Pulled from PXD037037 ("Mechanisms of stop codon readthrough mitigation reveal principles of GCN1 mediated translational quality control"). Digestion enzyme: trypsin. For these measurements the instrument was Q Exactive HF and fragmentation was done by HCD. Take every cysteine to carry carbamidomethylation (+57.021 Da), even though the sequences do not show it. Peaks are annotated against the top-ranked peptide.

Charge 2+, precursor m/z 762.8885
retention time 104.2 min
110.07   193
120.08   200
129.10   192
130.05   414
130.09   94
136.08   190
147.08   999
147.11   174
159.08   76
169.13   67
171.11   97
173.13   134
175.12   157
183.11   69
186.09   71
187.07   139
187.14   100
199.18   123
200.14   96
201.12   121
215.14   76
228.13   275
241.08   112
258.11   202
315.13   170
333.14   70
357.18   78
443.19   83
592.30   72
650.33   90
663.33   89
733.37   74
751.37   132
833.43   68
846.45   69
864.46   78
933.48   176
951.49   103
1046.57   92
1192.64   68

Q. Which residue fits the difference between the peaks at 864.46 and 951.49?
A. The spacing of 87.03 matches serine (S), whose residue mass is 87.03.

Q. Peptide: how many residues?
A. 14 residues in total.

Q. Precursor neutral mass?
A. Multiplying (m/z − 1.00728) by 2 gives a neutral mass of 1523.762 Da.

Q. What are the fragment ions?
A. y1 147.08; y3 333.14; b2 228.13; b6 650.33; b7 751.37; b8 864.46; b9 951.49; b11 1192.64; y1-NH3 130.05; y2-H2O 258.11; y3-H2O 315.13; y4-H2O 443.19; b7-H2O 733.37; b8-H2O 846.45; b9-H2O 933.48; b10-H2O 1046.57; a2 200.14; internal-GE-CO 159.08; internal-LS-CO 173.13; internal-LS-H2O 183.11; internal-QG 186.09; internal-GE 187.07; internal-TL-CO 187.14; internal-LS 201.12; internal-TL 215.14; imm(H) 110.07

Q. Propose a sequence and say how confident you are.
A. INLDGHTLSIQGEQ
Confidence: 99%

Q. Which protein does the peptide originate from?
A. Heat shock protein Hsp-16.1/Hsp-16.11 (hsp-16.1, P34696, Caenorhabditis elegans), residues 66 to 79; the same sequence is also encoded elsewhere (other genes: 1).

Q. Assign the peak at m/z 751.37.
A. The peak at m/z 751.37 belongs to b7, i.e. the first 7 residues (INLDGHT), charge 1+.

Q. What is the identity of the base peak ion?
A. The ion at m/z 147.08 is y1, corresponding to the last residue (Q), charge 1+.